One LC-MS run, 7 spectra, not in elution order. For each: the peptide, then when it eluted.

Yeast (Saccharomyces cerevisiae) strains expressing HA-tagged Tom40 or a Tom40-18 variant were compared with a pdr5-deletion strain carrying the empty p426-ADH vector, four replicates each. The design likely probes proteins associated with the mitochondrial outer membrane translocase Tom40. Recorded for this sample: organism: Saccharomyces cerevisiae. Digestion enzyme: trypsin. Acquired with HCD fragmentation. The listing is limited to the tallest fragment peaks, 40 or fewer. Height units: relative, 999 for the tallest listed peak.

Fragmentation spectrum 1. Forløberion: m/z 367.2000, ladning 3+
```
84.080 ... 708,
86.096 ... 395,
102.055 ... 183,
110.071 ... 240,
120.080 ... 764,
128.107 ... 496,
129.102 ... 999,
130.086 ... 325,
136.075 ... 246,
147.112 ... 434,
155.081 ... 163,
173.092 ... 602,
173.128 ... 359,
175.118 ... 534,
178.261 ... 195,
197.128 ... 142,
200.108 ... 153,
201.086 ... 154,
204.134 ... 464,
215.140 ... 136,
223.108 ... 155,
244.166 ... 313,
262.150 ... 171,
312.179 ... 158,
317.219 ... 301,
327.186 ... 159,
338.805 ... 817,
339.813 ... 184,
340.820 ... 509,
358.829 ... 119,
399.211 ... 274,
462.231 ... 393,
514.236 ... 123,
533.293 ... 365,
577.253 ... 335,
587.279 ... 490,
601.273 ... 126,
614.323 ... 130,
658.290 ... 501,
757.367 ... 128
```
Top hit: KLTVGSDSHR
Certainty: 99%
Fragment matches: {"immonium K-NH3": 84.080, "y1": 175.118, "y6": 658.290, "immonium L/I": 86.096, "y3": 399.211, "immonium H": 110.071, "y2": 312.179, "y3^2+": 200.108, "y7": 757.367, "y5": 601.273, "y4": 514.236}
RT (min): 36.3

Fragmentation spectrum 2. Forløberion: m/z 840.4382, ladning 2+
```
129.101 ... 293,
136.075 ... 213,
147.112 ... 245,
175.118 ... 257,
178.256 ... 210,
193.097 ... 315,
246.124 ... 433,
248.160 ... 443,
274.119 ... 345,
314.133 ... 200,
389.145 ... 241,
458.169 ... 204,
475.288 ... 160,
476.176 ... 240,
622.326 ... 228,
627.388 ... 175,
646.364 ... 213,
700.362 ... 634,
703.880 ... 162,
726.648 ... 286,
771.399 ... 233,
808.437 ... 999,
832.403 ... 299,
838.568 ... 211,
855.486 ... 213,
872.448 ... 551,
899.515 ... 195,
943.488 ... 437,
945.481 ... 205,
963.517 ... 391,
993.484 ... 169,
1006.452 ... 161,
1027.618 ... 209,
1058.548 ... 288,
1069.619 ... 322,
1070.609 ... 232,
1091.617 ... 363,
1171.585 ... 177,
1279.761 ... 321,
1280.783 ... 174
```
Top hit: SWDSLKDLIM[+15.9949]QVTK
Certainty: 99%
Fragment matches: {"precursor-CH4SO^2+": 808.437, "y2": 248.160, "a2": 246.124, "y8": 963.517, "y9": 1091.617, "b2": 274.119, "y1-H2O": 129.101, "b9": 1058.548, "y1": 147.112, "b3": 389.145, "b4": 476.176, "y5": 622.326, "y11^2+": 646.364, "y9-CH4SO": 1027.618, "b4-H2O": 458.169, "y8-CH4SO": 899.515, "y12^2+": 703.880, "y4": 475.288}
RT (min): 106.6

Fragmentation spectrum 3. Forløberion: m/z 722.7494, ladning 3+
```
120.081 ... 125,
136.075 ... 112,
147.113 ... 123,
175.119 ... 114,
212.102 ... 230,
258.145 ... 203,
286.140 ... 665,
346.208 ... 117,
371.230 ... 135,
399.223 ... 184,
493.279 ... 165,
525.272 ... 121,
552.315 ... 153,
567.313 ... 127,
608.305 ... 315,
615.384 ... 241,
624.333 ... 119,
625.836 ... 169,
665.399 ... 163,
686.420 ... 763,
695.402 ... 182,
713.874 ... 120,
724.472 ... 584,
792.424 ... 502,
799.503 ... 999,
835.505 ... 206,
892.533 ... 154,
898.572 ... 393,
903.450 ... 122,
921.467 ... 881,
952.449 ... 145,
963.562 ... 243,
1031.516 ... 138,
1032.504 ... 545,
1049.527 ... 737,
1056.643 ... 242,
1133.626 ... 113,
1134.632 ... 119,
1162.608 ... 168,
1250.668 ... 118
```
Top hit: STIHILGLGAM[+15.9949]GTVLAVDLLR
Certainty: 99%
Fragment matches: {"y7": 799.503, "y6": 686.420, "int. AVD": 286.140, "y8": 898.572, "b10": 963.562, "y10": 1056.643, "y5": 615.384, "b8": 835.505, "int. GTV": 258.145, "int. LAVD": 399.223, "b13-H2O^2+": 625.836, "b6": 665.399, "b9": 892.533, "b5": 552.315, "int. GTVL": 371.230, "b13-H2O": 1250.668, "y1": 175.119}
RT (min): 106.6

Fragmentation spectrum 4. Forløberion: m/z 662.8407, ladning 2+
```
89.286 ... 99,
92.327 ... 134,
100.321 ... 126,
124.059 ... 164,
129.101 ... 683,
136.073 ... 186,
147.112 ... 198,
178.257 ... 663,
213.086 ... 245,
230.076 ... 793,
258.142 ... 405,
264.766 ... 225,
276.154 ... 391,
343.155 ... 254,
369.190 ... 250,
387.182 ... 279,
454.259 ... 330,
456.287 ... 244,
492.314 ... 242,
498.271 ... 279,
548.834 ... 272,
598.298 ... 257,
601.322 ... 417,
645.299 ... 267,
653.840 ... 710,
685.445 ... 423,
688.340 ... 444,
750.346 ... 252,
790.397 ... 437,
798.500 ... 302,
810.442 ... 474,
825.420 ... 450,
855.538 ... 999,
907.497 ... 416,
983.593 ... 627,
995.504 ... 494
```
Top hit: ETVGIHSPIDEK
Certainty: 99%
Fragment matches: {"precursor-H2O^2+": 653.840, "y1-H2O": 129.101, "y9": 995.504, "y7": 825.420, "y6": 688.340, "y5": 601.322, "y2-H2O": 258.142, "y2": 276.154, "b4": 387.182, "y9^2+": 498.271, "b2-H2O": 213.086, "y1": 147.112}
RT (min): 64.2

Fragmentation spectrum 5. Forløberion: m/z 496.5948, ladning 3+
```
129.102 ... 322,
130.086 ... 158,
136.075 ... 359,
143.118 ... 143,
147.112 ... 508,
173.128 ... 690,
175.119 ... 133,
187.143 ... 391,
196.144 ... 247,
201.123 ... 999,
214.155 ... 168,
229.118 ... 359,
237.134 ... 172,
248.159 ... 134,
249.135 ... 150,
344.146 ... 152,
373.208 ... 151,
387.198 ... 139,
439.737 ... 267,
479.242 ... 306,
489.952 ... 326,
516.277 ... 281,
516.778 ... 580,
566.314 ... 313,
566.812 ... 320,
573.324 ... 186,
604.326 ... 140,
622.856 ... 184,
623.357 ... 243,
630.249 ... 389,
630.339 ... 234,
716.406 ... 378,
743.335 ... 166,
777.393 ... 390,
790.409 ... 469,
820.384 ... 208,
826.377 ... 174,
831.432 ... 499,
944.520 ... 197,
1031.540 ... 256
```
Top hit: VEDLSLDGLNEKR
Certainty: 99%
Fragment matches: {"a2": 201.123, "y7": 831.432, "y6": 716.406, "b2": 229.118, "y9^2+": 516.277, "y9": 1031.540, "y11^2+": 630.339, "y8": 944.520, "b3": 344.146, "y1": 175.119}
RT (min): 74.4

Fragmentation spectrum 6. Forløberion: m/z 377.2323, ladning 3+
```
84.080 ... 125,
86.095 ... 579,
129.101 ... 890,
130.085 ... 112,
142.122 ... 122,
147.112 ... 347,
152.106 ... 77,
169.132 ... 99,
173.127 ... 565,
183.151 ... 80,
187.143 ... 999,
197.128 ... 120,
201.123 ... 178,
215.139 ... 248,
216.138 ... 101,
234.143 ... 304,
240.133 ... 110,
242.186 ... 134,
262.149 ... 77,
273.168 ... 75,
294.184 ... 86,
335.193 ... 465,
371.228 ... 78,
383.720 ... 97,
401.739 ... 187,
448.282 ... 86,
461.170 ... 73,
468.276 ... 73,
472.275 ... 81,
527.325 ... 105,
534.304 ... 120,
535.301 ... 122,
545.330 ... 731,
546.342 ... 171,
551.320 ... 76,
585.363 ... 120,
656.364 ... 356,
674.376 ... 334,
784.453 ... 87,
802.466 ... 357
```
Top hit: LTLKEPLTSK
Certainty: 99%
Fragment matches: {"a2": 187.143, "y1-H2O": 129.101, "y5": 545.330, "immonium L/I": 86.095, "y3": 335.193, "y7": 802.466, "y6-H2O": 656.364, "y1": 147.112, "y6": 674.376, "y2": 234.143, "b2": 215.139, "y7^2+": 401.739, "int. LK": 242.186, "immonium K-NH3": 84.080, "b2-H2O": 197.128, "b5": 585.363, "y1-NH3": 130.085, "y5-H2O": 527.325, "y2-H2O": 216.138, "y7-H2O": 784.453, "y4": 448.282, "int. TLKE": 472.275, "precursor-H2O^3+": 371.228, "y5^2+": 273.168}
RT (min): 65.5

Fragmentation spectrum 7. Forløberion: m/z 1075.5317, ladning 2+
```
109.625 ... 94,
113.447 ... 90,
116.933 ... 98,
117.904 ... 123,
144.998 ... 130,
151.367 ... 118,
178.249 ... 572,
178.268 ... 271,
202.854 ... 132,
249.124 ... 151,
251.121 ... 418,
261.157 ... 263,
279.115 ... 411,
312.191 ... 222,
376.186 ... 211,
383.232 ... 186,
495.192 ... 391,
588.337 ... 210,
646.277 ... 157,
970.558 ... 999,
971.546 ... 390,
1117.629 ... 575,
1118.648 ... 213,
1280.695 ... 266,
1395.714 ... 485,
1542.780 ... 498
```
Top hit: MFTDLFDYFPITALVDNK
Certainty: 99%
Fragment matches: {"y9": 970.558, "y10": 1117.629, "y13": 1542.780, "y12": 1395.714, "a2": 251.121, "b2": 279.115, "b4": 495.192, "y11": 1280.695, "y2": 261.157, "int. PIT": 312.191, "y3": 376.186, "y5": 588.337, "int. PITA": 383.232, "int. FT": 249.124}
RT (min): 113.4